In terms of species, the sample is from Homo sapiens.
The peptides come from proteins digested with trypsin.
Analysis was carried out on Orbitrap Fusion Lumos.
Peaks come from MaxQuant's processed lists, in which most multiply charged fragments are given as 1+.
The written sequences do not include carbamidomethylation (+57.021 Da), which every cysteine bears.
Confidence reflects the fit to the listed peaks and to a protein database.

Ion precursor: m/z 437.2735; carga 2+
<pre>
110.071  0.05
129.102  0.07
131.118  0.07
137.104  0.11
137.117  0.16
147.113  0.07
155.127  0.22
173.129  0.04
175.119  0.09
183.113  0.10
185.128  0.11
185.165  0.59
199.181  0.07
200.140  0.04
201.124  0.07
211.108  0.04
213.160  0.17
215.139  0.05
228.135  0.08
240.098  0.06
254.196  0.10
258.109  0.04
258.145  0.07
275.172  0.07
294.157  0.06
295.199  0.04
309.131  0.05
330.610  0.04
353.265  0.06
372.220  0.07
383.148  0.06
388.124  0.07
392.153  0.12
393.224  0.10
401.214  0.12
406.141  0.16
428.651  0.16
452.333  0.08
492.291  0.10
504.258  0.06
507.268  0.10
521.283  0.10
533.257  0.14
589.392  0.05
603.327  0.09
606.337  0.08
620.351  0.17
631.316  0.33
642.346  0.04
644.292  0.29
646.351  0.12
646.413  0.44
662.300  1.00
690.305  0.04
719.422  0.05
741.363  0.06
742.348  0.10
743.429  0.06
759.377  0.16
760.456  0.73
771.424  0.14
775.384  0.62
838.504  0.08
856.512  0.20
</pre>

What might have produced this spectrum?
LNGHVVVK(+8.01)
Probability: 99%

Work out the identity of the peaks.
110.07 = Imm-H; 137.12 = y1-H2O; 155.13 = y1; 200.14 = a2; 211.11 = b2-NH3; 228.14 = b2; 254.20 = y2; 294.16 = int GHV; 295.20 = y5++; 309.13 = int NGH; 353.27 = y3; 372.22 = y7-NH3++; 393.22 = int GHVV; 452.33 = y4; 504.26 = b5-NH3; 521.28 = b5; 589.39 = y5; 603.33 = b6-NH3; 620.35 = b6; 646.41 = y6; 719.42 = b7; 743.43 = y7-NH3; 760.46 = y7

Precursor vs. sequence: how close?
A theoretical m/z of 437.2734 puts the error at +0.1 ppm.

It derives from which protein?
Malectin (MLEC, Q14165), residues 144 to 151.